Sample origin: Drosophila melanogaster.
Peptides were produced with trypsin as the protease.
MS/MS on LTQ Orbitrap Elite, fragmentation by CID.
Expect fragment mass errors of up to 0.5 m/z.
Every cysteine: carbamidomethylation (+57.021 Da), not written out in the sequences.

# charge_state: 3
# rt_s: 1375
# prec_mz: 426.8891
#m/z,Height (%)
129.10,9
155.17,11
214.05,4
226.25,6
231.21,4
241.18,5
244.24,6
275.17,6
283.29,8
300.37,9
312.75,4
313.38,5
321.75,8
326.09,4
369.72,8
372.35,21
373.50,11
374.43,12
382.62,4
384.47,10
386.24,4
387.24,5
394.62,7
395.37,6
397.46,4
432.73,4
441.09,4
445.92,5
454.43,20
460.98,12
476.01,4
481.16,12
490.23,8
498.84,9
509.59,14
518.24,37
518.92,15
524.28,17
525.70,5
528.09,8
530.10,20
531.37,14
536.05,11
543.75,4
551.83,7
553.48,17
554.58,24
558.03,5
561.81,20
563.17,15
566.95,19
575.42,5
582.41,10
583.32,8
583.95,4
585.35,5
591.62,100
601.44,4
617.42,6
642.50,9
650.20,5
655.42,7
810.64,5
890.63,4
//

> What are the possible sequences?
PGQQGRPGEPGAK (almost certain, 99%)

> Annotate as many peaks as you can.
591.62 y12++; 372.35 y4; 454.43 b9++; 566.95 b12++; 563.17 y11++; 531.37 b11++; 155.17 b2; 582.41 y12-H2O++; 129.10 y1-H2O; 498.84 y10++; 283.29 b3; 655.42 y7; 275.17 y3; 312.75 b6++

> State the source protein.
Viking, isoform A (vkg, Q9VMV5), residues 1090 to 1102.

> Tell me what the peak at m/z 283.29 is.
The peak at m/z 283.29 is b3: the first 3 residues (PGQ), charge 1+.

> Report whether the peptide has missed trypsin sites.
Zero.

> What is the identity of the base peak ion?
The m/z 591.62 peak is y12++, meaning the last 12 residues (GQQGRPGEPGAK), charge 2+.